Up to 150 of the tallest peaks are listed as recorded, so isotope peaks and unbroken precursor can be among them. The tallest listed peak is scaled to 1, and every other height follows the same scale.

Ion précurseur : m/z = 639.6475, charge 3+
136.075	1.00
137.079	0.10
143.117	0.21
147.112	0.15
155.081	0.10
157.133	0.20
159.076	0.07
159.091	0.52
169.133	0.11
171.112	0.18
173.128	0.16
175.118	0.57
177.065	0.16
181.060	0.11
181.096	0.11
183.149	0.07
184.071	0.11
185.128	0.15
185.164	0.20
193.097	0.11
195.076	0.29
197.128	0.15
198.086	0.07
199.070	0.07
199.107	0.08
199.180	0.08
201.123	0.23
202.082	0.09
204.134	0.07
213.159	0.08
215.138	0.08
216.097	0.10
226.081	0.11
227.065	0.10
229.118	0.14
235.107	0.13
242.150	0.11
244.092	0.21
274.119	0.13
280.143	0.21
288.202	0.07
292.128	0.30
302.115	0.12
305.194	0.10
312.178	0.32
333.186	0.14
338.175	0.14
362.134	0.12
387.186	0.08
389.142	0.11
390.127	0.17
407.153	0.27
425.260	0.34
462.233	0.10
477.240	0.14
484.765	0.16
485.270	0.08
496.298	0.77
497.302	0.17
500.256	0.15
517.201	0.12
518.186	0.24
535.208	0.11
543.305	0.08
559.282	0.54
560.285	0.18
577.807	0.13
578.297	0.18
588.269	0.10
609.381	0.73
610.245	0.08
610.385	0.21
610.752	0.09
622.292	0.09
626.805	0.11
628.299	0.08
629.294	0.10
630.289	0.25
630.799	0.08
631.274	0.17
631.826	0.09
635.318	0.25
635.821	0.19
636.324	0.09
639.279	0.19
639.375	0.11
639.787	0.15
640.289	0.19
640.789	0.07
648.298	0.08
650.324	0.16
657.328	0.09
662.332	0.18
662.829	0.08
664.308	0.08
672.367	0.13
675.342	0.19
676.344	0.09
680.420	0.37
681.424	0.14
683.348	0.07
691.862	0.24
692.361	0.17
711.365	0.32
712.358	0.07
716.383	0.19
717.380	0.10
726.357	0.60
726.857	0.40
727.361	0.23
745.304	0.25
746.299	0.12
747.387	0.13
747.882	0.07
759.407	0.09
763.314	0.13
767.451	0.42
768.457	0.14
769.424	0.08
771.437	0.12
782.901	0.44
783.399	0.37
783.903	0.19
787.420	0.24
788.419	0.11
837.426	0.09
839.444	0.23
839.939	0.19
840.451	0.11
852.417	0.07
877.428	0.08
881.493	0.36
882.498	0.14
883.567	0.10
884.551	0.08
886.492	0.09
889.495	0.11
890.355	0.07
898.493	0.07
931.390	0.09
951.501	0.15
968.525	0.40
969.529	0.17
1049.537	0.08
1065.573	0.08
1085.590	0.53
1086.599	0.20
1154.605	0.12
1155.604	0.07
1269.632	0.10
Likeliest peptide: QDYQIDWSNSALAIHR (prob. 99%)
Theoretical neutral mass: 1915.9177 Da
Mass error: +1.6 ppm
Intensity explained: 48%
Order not shown by the fragments: Q1-D2
Ions assigned:
- immonium Y, 136.075
- immonium Y M+1, 137.079
- int. AL-CO, 157.133
- int. SA, 159.076
- immonium W, 159.091
- y1, 175.118
- int. SN-H2O, 184.071
- int. AL, 185.128
- int. ID-CO, 201.123
- int. SN, 202.082
- a2, 216.097
- b2-H2O, 226.081
- b2-NH3, 227.065
- int. ID, 229.118
- int. QI, 242.150
- b2, 244.092
- int. WS, 274.119
- int. YQ, 292.128
- int. DW, 302.115
- y5 2+, 305.194
- y2, 312.178
- b3-H2O, 389.142
- b3-NH3, 390.127
- b3, 407.153
- y3, 425.260
- y9 2+, 484.765
- y9 2+ M+1, 485.270
- y4, 496.298
- y4 M+1, 497.302
- b4-H2O, 517.201
- b4-NH3, 518.186
- b4, 535.208
- y10 2+, 577.807
- y5, 609.381
- y5 M+1, 610.385
- y11-NH3 2+, 626.805
- b5-H2O, 630.289
- b5-NH3, 631.274
- y11 2+, 635.318
- y11 2+ M+1, 635.821
- y11 2+ M+2, 636.324
- b5, 648.298
- y6, 680.420
- y6 M+1, 681.424
- y12-NH3 2+, 683.348
- y12 2+, 691.862
- y12 2+ M+1, 692.361
- y7, 767.451
- y7 M+1, 768.457
- y14 2+, 837.426
- y8, 881.493
- y8 M+1, 882.498
- b7-H2O, 931.390
- y9-NH3, 951.501
- y9, 968.525
- y9 M+1, 969.529
- y10, 1154.605
- y10 M+1, 1155.604
- y11, 1269.632

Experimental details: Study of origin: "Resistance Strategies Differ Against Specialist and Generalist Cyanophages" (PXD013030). Conditions of this sample: organism: Synechococcus; treatment: cyanophage infection. Enzyme: trypsin. Acquisition: HCD on Q Exactive.